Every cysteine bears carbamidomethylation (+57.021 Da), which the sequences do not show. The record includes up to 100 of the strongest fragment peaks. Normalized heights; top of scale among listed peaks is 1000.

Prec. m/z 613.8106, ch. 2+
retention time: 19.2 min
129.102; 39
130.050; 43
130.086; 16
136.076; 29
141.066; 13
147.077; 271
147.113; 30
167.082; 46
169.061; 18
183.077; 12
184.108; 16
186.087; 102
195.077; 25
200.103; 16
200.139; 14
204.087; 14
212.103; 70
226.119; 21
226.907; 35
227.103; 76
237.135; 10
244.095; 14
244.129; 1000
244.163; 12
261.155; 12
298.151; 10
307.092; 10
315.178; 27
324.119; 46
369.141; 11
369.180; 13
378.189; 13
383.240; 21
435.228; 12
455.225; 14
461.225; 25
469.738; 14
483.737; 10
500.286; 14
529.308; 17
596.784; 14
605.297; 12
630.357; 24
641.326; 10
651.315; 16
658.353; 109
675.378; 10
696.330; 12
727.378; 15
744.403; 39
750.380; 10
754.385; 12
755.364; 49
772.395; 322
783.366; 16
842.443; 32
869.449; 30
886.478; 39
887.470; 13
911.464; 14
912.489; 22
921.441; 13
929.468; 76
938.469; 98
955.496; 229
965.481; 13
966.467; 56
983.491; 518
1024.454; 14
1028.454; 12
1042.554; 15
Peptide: GTRLTENPNPQ (prob. 0.99)
Modifications: none
Backbone bonds with an ion: 7 of 10
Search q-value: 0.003
From protein: Rab3 (rab3, Q6BCV2)
Observed mass: 1225.607 Da
Peptide ends: one end was not made by the enzyme
Identified fragments:
147.077,y1
244.129,y2
455.225,y4
315.178,b3
529.308,b5
658.353,b6
772.395,b7
869.449,b8
435.228,b8^2+
983.491,b9
130.050,y1-NH3
226.119,y2-H2O
227.103,y2-NH3
141.066,b2-H2O
298.151,b3-NH3
641.326,b6-NH3
754.385,b7-H2O
755.364,b7-NH3
378.189,b7-NH3^2+
965.481,b9-H2O
966.467,b9-NH3
483.737,b9-NH3^2+
630.357,a6
744.403,a7
955.496,a9
605.297,precursor-NH3^2+
184.108,int. NP-CO
212.103,int. NP
244.095,int. EN
500.286,int. RLTE

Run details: This sample is of Doryteuthis pealeii origin. The enzyme used for digestion was trypsin. Acquired on Orbitrap Exploris 480 with HCD.